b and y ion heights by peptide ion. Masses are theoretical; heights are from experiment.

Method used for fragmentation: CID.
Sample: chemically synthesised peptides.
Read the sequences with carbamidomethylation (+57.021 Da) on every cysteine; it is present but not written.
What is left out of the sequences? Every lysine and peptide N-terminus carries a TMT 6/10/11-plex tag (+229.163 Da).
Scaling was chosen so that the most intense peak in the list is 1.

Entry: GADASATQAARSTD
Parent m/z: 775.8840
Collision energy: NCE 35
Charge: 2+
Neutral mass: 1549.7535
M/Z	I	label
287.192	0.04	b1
322.124	0.01	y3
358.229	0.10	b2
374.683	0.04	y7(2+)
425.207	0.02	y8(2+)
460.725	0.03	y9(2+)
473.256	0.96	b3
478.226	0.05	y4
544.293	0.10	b4
549.263	0.03	y5
597.273	0.04	y12(2+)
615.325	0.26	b11(2+)
620.300	0.11	y6
631.325	0.12	b5
632.792	0.02	y13(2+)
658.841	0.16	b12(2+)
702.362	0.17	b6
709.365	0.55	b13(2+)
748.358	0.19	y7
803.410	0.05	b7
849.406	0.06	y8
920.443	0.05	y9
931.468	0.18	b8
1002.505	0.09	b9
1007.475	0.08	y10
1073.542	0.08	b10
1078.512	1.00	y11
1193.539	0.06	y12
1264.576	0.03	y13
$$$$

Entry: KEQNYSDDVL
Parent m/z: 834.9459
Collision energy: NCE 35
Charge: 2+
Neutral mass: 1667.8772
M/Z	I	label
561.321	0.03	b5(2+)
587.428	0.01	b1
604.837	0.03	b6(2+)
662.351	0.24	b7(2+)
711.320	0.04	y6
716.471	0.02	b2
719.864	1.00	b8(2+)
769.399	0.35	b9(2+)
958.572	0.01	b4
$$$$

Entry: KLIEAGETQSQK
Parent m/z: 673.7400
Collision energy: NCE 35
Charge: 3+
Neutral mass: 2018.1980
M/Z	I	label
294.218	0.08	b1(2+)
350.760	0.17	b2(2+)
376.276	0.32	y1
407.302	0.23	b3(2+)
410.740	0.02	y5(2+)
471.823	0.50	b4(2+)
503.772	0.02	y7(2+)
504.334	0.27	y2
507.342	0.43	b5(2+)
535.852	0.29	b6(2+)
539.291	0.03	y8(2+)
587.428	0.09	b1
591.366	0.75	y3
600.374	1.00	b7(2+)
650.897	0.65	b8(2+)
660.354	0.11	y10(2+)
700.512	0.09	b2
714.927	0.64	b9(2+)
716.896	0.01	y11(2+)
719.425	0.28	y4
758.443	0.31	b10(2+)
813.596	0.18	b3
820.473	0.31	y5
822.472	0.25	b11(2+)
942.639	0.10	b4
949.515	0.05	y6
1006.537	0.15	y7
1013.676	0.07	b5
1070.697	0.04	b6
1077.574	0.14	y8
1199.740	0.11	b7
1206.616	0.08	y9
1300.788	0.04	b8
1319.700	0.02	y10
1428.846	0.01	b9
1432.785	0.01	y11
$$$$

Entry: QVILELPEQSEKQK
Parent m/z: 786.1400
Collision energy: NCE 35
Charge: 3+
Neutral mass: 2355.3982
M/Z	I	label
358.229	0.27	b1
376.276	0.10	y1
431.300	0.16	y3(2+)
457.297	0.26	b2
495.821	0.03	y4(2+)
504.334	0.09	y2
539.337	0.08	y5(2+)
570.381	0.31	b3
603.366	0.27	y6(2+)
667.888	0.02	y7(2+)
683.465	0.22	b4
716.414	1.00	y8(2+)
772.956	0.38	y9(2+)
812.508	0.48	b5
837.477	0.25	y10(2+)
861.592	0.08	y3
894.019	0.28	y11(2+)
925.592	0.43	b6
927.043	0.22	b12(2+)
950.561	0.31	y12(2+)
990.635	0.11	y4
1000.096	0.35	y13(2+)
1022.645	0.02	b7
1077.667	0.09	y5
1151.687	0.08	b8
1205.725	0.02	y6
1279.746	0.02	b9
1334.768	0.02	y7
1431.821	0.21	y8
1495.821	0.04	b11
1544.905	0.03	y9
$$$$

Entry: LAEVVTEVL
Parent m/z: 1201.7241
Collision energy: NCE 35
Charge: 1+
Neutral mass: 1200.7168
M/Z	I	label
343.254	0.02	b1
414.291	0.05	b2
543.334	0.28	b3
642.402	0.35	b4
741.471	0.47	b5
842.518	0.24	b6
971.561	0.90	b7
1070.630	1.00	b8
$$$$

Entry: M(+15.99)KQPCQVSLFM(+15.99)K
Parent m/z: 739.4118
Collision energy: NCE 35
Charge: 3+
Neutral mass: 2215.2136
M/Z	I	label
335.693	0.11	y3(2+)
376.276	0.22	y1
431.765	0.33	b3(2+)
523.311	0.33	y2
560.306	0.22	b5(2+)
624.336	1.00	b6(2+)
670.380	0.89	y3
673.870	1.00	b7(2+)
677.857	0.33	y9(2+)
741.886	0.22	y10(2+)
773.928	0.78	b9(2+)
783.464	0.33	y4
847.462	0.33	b10(2+)
862.522	0.22	b3
870.496	0.89	y5
920.980	0.33	b11(2+)
969.564	0.22	y6
1354.706	0.11	y9
$$$$

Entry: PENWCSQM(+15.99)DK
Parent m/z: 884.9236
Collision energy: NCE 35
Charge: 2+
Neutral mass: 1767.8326
M/Z	I	label
376.276	0.05	y1
456.266	0.01	b2
756.388	0.01	b4
853.429	1.00	y5
1393.571	0.03	b9
$$$$

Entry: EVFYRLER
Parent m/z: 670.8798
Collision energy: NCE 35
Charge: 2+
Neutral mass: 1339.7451
M/Z	I	label
359.213	0.26	b1
417.246	0.06	y3
458.281	0.09	b2
462.761	0.14	b5(2+)
491.777	0.23	y7(2+)
519.303	0.11	b6(2+)
573.347	0.03	y4
583.824	0.91	b7(2+)
605.350	0.11	b3
736.410	0.06	y5
768.413	0.06	b4
883.478	0.09	y6
924.514	0.09	b5
982.547	0.23	y7
1037.598	0.06	b6
1166.641	1.00	b7
$$$$

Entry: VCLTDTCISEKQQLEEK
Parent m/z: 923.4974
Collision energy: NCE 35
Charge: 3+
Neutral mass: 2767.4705
M/Z	I	label
329.239	0.07	b1
376.276	0.18	y1
489.269	0.14	b2
505.318	0.16	y2
602.353	0.09	b3
634.361	0.16	y3
680.914	0.29	y7(2+)
703.401	0.07	b4
745.435	0.05	y8(2+)
747.445	0.18	y4
788.951	0.20	y9(2+)
818.428	0.61	b5
845.493	0.09	y10(2+)
875.504	0.14	y5
883.465	0.26	b11(2+)
925.508	0.01	y11(2+)
947.494	0.15	b12(2+)
976.032	1.00	y12(2+)
1003.562	0.13	y6
1011.524	0.19	b13(2+)
1033.546	0.12	y13(2+)
1068.066	0.25	b14(2+)
1079.506	0.02	b7
1084.069	0.19	y14(2+)
1132.587	0.36	b15(2+)
1140.611	0.18	y15(2+)
1192.590	0.09	b8
1197.108	0.33	b16(2+)
1220.627	0.65	y16(2+)
1279.622	0.08	b9
1360.820	0.04	y7
1408.665	0.11	b10
1489.863	0.05	y8
1576.895	0.05	y9
1689.979	0.04	y10
1850.009	0.01	y11
$$$$

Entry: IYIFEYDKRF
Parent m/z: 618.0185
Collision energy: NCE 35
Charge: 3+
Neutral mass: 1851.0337
M/Z	I	label
322.187	0.02	y2
340.226	1.00	y3(2+)
343.254	0.05	b1
397.740	0.03	y4(2+)
479.271	0.29	y5(2+)
506.318	0.11	b2
543.793	0.01	y6(2+)
673.869	0.02	y8(2+)
679.445	0.03	y3
755.401	0.15	y9(2+)
765.934	0.05	b8(2+)
766.470	0.09	b4
895.513	0.19	b5
1058.576	0.02	b6
1173.603	0.30	b7
$$$$

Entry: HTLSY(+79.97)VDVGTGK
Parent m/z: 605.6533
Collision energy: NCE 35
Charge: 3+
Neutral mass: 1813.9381
M/Z	I	label
345.721	0.02	y5(2+)
367.229	0.01	b1
376.276	0.19	y1
433.297	0.29	y2
456.215	0.17	b5(2+)
505.749	0.18	b6(2+)
534.345	0.17	y3
563.263	1.00	b7(2+)
574.284	0.20	y8(2+)
581.361	0.05	b3
591.366	0.40	y4
612.797	0.25	b8(2+)
641.308	0.36	b9(2+)
668.393	0.03	b4
674.342	0.02	y10(2+)
690.435	0.04	y5
691.831	0.27	b10(2+)
720.342	0.06	b11(2+)
805.462	0.03	y6
911.423	0.02	b5
1010.491	0.04	b6
1125.518	0.09	b7
1224.586	0.05	b8
$$$$

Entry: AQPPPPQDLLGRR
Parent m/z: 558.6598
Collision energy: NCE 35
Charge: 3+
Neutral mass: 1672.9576
M/Z	I	label
175.119	0.09	y1
251.166	0.02	y4(2+)
301.207	0.16	b1
307.708	0.67	y5(2+)
365.222	0.03	y6(2+)
388.242	0.07	y3
429.266	1.00	b2
477.778	0.04	y8(2+)
501.326	0.08	y4
526.319	0.24	b3
574.830	0.05	y10(2+)
614.410	0.17	y5
623.371	0.32	b4
687.386	0.05	y12(2+)
720.424	0.01	b5
729.437	0.06	y6
750.430	0.34	b12(2+)
857.495	0.02	y7
945.536	0.02	b7
954.548	0.06	y8
1051.601	0.03	y9
1060.562	0.18	b8
1148.653	0.01	y10
$$$$

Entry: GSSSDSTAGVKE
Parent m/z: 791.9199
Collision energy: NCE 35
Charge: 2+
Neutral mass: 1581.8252
M/Z	I	label
287.192	0.03	b1
374.224	0.04	b2
461.256	0.05	b3
505.318	0.26	y2
548.288	0.04	b4
604.387	0.06	y3
661.408	0.22	y4
663.315	1.00	b5
718.393	0.71	b11(2+)
732.445	0.17	y5
750.347	0.10	b6
833.493	0.10	y6
851.394	0.09	b7
920.525	0.95	y7
922.432	0.15	b8
979.453	0.12	b9
1035.552	0.06	y8
1078.521	0.22	b10
1122.584	0.07	y9
1209.616	0.06	y10
1296.648	0.05	y11
$$$$

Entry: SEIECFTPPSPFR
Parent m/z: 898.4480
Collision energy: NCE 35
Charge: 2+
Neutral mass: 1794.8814
M/Z	I	label
317.202	0.07	b1
419.240	0.08	y3
446.245	0.37	b2
506.272	0.03	y4
559.329	0.19	b3
603.325	0.07	y5
688.371	0.39	b4
700.378	1.00	y6
740.350	0.01	y12(2+)
801.425	0.21	y7
848.402	0.24	b5
948.494	0.14	y8
995.471	0.33	b6
1096.518	0.76	b7
1108.524	0.41	y9
1193.571	0.04	b8
1237.567	0.29	y10
1350.651	0.26	y11
1377.656	0.06	b10
1479.694	0.10	y12
1621.777	0.06	b12
$$$$